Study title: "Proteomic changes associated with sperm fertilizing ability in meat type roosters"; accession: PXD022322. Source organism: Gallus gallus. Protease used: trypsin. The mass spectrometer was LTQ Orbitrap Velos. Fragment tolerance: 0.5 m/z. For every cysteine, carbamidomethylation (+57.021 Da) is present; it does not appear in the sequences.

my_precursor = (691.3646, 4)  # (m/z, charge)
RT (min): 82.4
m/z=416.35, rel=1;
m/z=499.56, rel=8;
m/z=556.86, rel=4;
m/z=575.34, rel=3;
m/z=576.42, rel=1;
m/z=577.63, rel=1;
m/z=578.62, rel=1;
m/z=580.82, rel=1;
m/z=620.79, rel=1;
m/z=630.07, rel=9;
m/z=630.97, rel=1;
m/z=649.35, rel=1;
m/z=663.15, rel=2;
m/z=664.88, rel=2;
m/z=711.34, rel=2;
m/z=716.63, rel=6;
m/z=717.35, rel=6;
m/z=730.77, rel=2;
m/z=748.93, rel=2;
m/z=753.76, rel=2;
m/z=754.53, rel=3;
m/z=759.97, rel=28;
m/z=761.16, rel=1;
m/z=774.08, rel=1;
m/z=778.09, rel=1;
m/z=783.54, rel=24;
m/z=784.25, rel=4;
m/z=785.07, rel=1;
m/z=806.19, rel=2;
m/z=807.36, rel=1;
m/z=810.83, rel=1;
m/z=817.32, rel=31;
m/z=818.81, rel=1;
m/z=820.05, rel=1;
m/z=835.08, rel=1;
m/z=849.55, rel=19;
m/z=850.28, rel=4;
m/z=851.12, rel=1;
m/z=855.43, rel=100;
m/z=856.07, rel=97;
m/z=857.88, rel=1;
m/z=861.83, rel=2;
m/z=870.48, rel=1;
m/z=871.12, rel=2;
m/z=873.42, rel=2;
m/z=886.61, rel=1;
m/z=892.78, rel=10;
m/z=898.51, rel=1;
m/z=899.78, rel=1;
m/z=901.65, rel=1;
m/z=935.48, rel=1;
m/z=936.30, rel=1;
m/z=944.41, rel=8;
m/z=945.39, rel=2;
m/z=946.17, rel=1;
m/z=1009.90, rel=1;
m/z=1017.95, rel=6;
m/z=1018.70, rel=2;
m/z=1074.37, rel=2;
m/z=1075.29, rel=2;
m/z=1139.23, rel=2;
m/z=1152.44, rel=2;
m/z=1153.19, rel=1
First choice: AQDTAELFFEDVRLPASALLGKENK
Match confidence: 0.99
Modified residues: none; Molecular formula: C123H196N32O40; Error: +0.2 ppm; Bonds covered: 7 of 24; Observed mass: 2761.429 Da
Assignments: 575.34 [y5]; 499.56 [y14^3]; 806.19 [y15^2]; 944.41 [y17^2]; 630.07 [y17^3]; 1017.95 [y18^2]; 716.63 [y19^3]; 855.43 [y23^3]; 1152.44 [b10]; 783.54 [y7-H2O or y21^3]; 849.55 [y23-H2O^3 or y23-NH3^3]; 576.42 [y5 isotope]